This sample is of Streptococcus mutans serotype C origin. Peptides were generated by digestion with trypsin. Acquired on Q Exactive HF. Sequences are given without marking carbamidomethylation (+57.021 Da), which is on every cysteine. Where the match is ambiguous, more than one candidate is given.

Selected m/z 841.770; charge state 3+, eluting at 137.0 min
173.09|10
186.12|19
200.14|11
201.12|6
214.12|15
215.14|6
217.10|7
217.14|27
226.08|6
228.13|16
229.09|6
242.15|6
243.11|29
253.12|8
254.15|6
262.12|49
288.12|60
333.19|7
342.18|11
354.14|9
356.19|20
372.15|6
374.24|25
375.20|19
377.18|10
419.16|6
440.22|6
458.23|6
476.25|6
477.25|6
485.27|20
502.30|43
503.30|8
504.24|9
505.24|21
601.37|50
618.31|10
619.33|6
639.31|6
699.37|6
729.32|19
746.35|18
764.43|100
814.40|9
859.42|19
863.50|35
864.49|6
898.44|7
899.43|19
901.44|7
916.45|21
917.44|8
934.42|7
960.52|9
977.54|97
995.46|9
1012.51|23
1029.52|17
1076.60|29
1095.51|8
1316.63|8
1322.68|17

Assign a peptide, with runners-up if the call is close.
FNLENQLGITADMVNVYVQNIK
Confidence in the match: 99%

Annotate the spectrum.
173.09 -> int TA; 186.12 -> int VN-CO; 200.14 -> int NL-CO; 214.12 -> int VN; 215.14 -> int IT; 228.13 -> int NL; 242.15 -> int QL; 243.11 -> int NQ; 262.12 -> b2; 288.12 -> int TAD; 342.18 -> int VQN; 354.14 -> int ENQ-H2O; 356.19 -> int NQL; 372.15 -> int ENQ; 374.24 -> y3; 375.20 -> b3; 377.18 -> int NVY; 419.16 -> int TADM; 476.25 -> a4; 485.27 -> y4-NH3; 502.30 -> y4; 504.24 -> b4; 505.24 -> int YVQN; 601.37 -> y5; 729.32 -> b6-NH3; 746.35 -> b6; 764.43 -> y6; 859.42 -> b7; 863.50 -> y7; 898.44 -> b8-H2O; 899.43 -> b8-NH3; 916.45 -> b8; 960.52 -> y8-NH3; 977.54 -> y8; 1012.51 -> b9-NH3; 1029.52 -> b9; 1076.60 -> y9; 1316.63 -> b12; 1322.68 -> y11

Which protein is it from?
Asp23/Gls24 family envelope stress response protein (IGS65_006670, A0AAX1K0X0), residues 95 to 116.

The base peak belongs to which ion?
The signal at m/z 764.43 is annotated y6: the last 6 residues (YVQNIK), charge 1+.